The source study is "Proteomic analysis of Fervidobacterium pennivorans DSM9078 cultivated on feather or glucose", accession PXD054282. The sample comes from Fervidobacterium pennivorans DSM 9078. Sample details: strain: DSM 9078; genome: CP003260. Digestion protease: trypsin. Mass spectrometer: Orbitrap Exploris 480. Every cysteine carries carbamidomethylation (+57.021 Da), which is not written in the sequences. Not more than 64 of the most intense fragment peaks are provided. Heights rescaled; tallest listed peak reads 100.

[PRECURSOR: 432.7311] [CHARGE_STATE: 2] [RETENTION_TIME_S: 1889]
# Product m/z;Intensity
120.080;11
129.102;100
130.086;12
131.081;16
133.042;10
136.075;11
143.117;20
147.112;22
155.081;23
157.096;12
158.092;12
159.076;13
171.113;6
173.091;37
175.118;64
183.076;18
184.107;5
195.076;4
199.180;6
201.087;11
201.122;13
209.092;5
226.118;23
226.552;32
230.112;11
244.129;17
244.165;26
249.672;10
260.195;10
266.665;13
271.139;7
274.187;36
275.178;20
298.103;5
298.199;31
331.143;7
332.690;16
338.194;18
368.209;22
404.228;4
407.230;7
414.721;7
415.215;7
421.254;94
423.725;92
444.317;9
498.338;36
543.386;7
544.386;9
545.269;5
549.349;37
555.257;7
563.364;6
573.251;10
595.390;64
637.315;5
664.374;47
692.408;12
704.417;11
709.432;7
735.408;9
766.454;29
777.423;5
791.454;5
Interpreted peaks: 175.118 = y1, 274.187 = y2, 421.254 = y3, 549.349 = y4, 275.178 = y4++, 664.374 = y5, 332.690 = y5++, 735.408 = y6, 368.209 = y6++, 201.087 = b2, 158.092 = y1-NH3, 404.228 = y3-NH3, 266.665 = y4-NH3++, 183.076 = b2-H2O, 298.103 = b3-H2O, 173.091 = a2, 423.725 = p-H2O++, 244.129 = internal-DK, 120.080 = Imm-F
Potential peptides:
1) EADKFVR (0.99)
PTMs: none
Calculated monoisotopic mass: 863.4501 Da
Precursor mass error: -2.9 ppm
Intensity explained: 45%
Bonds covered: 6 of 6
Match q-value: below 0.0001
Taxon: Fervidobacterium pennivorans
Precursor neutral mass: 863.448 Da
Specificity: one end was not made by the enzyme
Order not shown by the fragments: none